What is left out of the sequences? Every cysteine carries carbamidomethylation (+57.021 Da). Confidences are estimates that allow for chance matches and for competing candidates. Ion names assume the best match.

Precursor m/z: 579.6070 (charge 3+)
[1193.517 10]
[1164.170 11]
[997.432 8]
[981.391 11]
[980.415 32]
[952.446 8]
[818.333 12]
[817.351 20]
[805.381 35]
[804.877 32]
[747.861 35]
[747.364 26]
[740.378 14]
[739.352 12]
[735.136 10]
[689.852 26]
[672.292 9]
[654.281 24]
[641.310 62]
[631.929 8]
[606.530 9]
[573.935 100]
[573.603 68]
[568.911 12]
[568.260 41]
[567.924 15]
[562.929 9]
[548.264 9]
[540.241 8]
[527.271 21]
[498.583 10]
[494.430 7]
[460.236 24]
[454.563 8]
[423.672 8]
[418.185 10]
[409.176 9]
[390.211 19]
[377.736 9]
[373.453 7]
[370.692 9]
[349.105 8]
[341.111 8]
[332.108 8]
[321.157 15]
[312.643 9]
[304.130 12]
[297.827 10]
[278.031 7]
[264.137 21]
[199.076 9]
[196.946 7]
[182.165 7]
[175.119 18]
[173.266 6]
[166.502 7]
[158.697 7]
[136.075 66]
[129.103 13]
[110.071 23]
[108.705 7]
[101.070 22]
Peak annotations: y1 at 175.12; y3 at 390.21; y4 at 527.27; y4++ at 264.14; y5 at 641.31; y5++ at 321.16; y6 at 740.38; y6++ at 370.69; y11++ at 689.85; y11+++ at 460.24; y12++ at 747.36; y13++ at 804.88; b8 at 997.43; y5-NH3++ at 312.64; b3-H2O at 341.11; b6-NH3 at 654.28; b7-NH3 at 817.35; b7-NH3++ at 409.18; b8-NH3 at 980.42; b9-NH3++ at 540.24; b10-NH3 at 1193.52; a1 at 101.07; parent-H2O+++ at 573.60; parent-NH3+++ at 573.94; imm(H) at 110.07; imm(Y) at 136.08; y12++ iso1 at 747.86; y13++ iso1 at 805.38
Likeliest peptide: QDN[+0.9840]GRVYYVNHNTR
Match confidence: 0.99
Also possible: -
Modified residues: deamidation on N3; Monoisotopic mass: 1735.8026 Da; Cleavages seen: 8 of 13; Measured neutral mass: 1735.799 Da; Residues whose order the peaks leave open: G4-Y8, N12-T13

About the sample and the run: Sample organism: Homo sapiens. The protease used was trypsin. Ions fragmented via HCD.